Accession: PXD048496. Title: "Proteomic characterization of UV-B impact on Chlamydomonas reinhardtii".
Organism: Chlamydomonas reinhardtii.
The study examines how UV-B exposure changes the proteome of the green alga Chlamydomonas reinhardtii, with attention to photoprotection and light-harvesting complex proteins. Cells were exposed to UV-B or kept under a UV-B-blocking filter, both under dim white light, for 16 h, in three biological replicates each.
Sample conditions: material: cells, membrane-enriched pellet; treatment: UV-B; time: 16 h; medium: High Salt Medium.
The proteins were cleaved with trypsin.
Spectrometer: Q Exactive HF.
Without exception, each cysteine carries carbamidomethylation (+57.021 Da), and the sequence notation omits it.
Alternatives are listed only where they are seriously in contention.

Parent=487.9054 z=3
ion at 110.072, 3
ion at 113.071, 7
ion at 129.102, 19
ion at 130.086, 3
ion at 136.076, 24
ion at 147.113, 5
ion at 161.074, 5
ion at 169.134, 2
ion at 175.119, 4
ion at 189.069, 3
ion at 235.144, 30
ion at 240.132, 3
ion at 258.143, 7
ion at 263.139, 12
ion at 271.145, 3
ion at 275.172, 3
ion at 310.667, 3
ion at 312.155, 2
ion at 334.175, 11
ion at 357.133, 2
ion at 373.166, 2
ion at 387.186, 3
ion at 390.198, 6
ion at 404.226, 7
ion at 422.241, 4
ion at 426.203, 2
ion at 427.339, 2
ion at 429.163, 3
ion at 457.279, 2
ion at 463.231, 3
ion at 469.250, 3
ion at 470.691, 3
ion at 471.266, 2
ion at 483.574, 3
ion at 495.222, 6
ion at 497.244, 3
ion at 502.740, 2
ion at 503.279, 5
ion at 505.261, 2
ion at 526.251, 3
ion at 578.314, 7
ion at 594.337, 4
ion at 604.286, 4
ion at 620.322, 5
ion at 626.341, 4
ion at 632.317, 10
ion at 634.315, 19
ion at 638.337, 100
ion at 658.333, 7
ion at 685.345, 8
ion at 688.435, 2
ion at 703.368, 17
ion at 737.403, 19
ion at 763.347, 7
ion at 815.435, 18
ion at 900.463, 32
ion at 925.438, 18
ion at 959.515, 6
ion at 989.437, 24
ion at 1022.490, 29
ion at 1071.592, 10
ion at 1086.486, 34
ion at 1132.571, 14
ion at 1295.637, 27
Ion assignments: 110.072: imm(H), 129.102: y1-18, 130.086: y1-17, 136.076: imm(Y), 147.113: y1, 235.144: a2, 258.143: y2-17, 263.139: b2, 275.172: y2, 387.186: y6^2+, 429.163: internal PSED, 457.279: y4-64, 495.222: y8^2+, 594.337: y5-64, 658.333: y5, 925.438: y8-64, 989.437: y8, 1022.490: y9-64, 1086.486: y9
Possible identities:
1. YVLPSEDHM[+15.9949]VQK, high
Modifications: oxidation on M9
Theoretical neutral mass: 1460.6970 Da
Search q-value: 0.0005
Protein match: Coatomer subunit beta (CHLRE_04g217921v5, A0A2K3DTG4)
Position in protein: 63-74
Species: Chlamydomonas reinhardtii
Neutral mass: 1460.694 Da
Order not fixed by the main ion series: Y1-V2, S5-E6, H8-V10